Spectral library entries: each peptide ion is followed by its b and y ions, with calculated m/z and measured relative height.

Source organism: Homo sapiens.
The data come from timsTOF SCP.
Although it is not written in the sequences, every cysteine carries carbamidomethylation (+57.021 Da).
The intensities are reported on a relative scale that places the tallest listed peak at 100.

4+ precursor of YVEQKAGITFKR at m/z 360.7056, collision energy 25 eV
(450.2823, 100) = y3
(303.2139, 92) = y2
(551.3300, 77) = y4
(460.7874, 71) = y8²⁺
(792.4727, 53) = y7
(721.4355, 45) = y6
(569.3006, 16) = b10²⁺
(524.8167, 12) = y9²⁺

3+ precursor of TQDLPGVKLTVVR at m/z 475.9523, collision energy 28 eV
(484.8162, 100) = y9²⁺
(587.3875, 66) = y5
(474.3035, 61) = y4
(358.2449, 55) = y6²⁺
(407.7791, 48) = y7²⁺
(715.4825, 46) = y6
(274.1874, 43) = y2
(230.1135, 42) = b2
(345.1405, 42) = b3
(373.2558, 40) = y3
(968.6251, 37) = y9
(598.8717, 35) = y11²⁺
(541.3582, 35) = y10²⁺
(436.2898, 29) = y8²⁺
(458.2245, 26) = b4
(871.5724, 25) = y8
(711.3672, 9) = b7

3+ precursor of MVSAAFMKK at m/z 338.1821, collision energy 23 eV
(312.6805, 100) = y5²⁺
(782.4229, 71) = y7
(275.2078, 65) = y2
(460.2224, 65) = b5
(553.3167, 53) = y4
(624.3538, 50) = y5
(406.2483, 47) = y3
(695.3909, 37) = y6

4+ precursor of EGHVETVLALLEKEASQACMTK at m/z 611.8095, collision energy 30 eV
(641.7919, 100) = y11²⁺
(754.8760, 97) = y13²⁺
(610.2687, 80) = y5
(698.3340, 73) = y12²⁺
(413.1833, 71) = y7²⁺
(896.3964, 70) = y8
(552.2413, 65) = b5
(324.1302, 63) = b3
(752.3574, 52) = b7
(653.2889, 51) = b6
(936.4785, 49) = b9
(810.4356, 43) = b15²⁺
(513.2231, 41) = y9²⁺
(865.4414, 40) = b8
(1025.4391, 38) = y9
(825.3593, 34) = y7
(539.2316, 22) = y4

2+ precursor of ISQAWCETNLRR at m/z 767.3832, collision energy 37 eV
(788.4373, 100) = y6
(659.3947, 95) = y5
(329.1819, 65) = b3
(1134.5472, 32) = y8
(400.2191, 26) = b4
(558.3470, 20) = y4

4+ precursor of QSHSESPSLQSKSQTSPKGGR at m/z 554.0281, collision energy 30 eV
(566.8071, 100) = y11²⁺
(687.3784, 94) = y13²⁺
(514.3096, 88) = y5
(656.2634, 80) = b6
(840.3482, 30) = b8
(917.4799, 16) = y9